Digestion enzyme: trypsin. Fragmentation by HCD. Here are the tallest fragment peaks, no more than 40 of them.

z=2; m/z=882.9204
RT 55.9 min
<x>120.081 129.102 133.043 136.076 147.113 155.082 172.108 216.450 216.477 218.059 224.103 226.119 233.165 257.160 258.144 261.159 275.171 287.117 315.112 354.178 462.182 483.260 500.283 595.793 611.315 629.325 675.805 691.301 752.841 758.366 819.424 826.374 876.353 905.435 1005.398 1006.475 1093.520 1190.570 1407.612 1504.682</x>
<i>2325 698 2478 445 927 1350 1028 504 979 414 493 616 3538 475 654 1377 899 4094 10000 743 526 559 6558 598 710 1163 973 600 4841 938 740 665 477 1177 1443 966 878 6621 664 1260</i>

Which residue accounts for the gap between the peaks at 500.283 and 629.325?
The spacing comes out at 129.042. That corresponds to glutamate (E), residue mass 129.043.

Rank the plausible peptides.
IFPGC[Carbamidomethyl]PSTFEEPQQK
How sure: 0.99

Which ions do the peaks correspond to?
ion	m/z
immonium F	120.081
y1-H2O	129.102
immonium C(cam)	133.043
y1	147.113
int(PG)	155.082
int(GC[Carbamidomethyl])	218.059
int(PQ)	226.119
a2	233.165
y2-H2O	257.160
y2-NH3	258.144
b2	261.159
y2	275.171
int(PGC[Carbamidomethyl])	315.112
int(PQQ)	354.178
int(FPGC[Carbamidomethyl])	462.182
y4-NH3	483.260
y4	500.283
y10^2+	595.793
y5-H2O	611.315
y5	629.325
y11^2+	675.805
y13^2+	752.841
y6	758.366
y14^2+	826.374
y7	905.435
y8	1006.475
y9	1093.520
y10	1190.570
y12	1407.612
y13	1504.682

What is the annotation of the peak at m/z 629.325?
Peak at m/z 629.325, assigned y5: the last 5 residues (EPQQK), charge 1+.

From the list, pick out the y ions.
y1, y2, y4, y5, y6, y7, y8, y9, y10, y11, y12, y13 and y14.

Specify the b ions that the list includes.
b2.

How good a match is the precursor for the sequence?
The error is +4.2 ppm relative to the theoretical m/z of 882.9167.